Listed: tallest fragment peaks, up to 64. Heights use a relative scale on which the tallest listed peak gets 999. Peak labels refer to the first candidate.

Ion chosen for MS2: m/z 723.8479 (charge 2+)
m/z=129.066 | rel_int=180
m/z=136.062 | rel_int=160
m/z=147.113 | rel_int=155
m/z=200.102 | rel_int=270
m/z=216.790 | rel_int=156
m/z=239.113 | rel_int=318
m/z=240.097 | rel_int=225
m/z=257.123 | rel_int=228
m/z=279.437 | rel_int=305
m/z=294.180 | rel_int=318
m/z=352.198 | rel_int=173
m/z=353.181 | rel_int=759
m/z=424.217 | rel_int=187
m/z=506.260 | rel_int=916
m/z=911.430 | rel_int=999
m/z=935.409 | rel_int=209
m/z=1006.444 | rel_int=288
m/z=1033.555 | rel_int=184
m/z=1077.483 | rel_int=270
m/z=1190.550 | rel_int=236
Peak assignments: 147.113 is y1+ +K, 294.180 is y2+ +F, 506.260 is y4+ +PD, 935.409 is y8+, 1006.444 is y9+ +A, 1077.483 is y10+ +A, 257.123 is b2+ +QQ, 239.113 is b2-H2O+, 240.097 is b2-NH3+, 352.198 is b3-H2O+, 353.181 is b3-NH3+, 424.217 is b4-NH3+
Suggested sequence: QQIAAADQDPDFK
ID confidence: secure
Other contenders: none
Modifications: none
Chemical formula: C62H95N17O23
Monoisotopic mass: 1445.6787 Da
Bond coverage: 7 of 12
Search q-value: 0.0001
Source protein: E3 ubiquitin-protein ligase BRE1 (BRE1, Q07457)
Protein positions: 301-313
Taxon: Saccharomyces cerevisiae
Neutral mass: 1445.681 Da
Order not shown by the fragments: A6-D9, P10-D11

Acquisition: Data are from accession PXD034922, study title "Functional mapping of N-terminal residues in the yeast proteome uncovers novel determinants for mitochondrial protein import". Source species: Saccharomyces cerevisiae. Sample details: strain: BY4741; material: cells; genotype: ARD1-protein A tagged; treatment: bait Ard1p (NatA); extract: IgG affinity purification of translating ribosomes (sel-TRAP). Cleaved with trypsin. MS2 spectra: HCD, acquired on Q Exactive.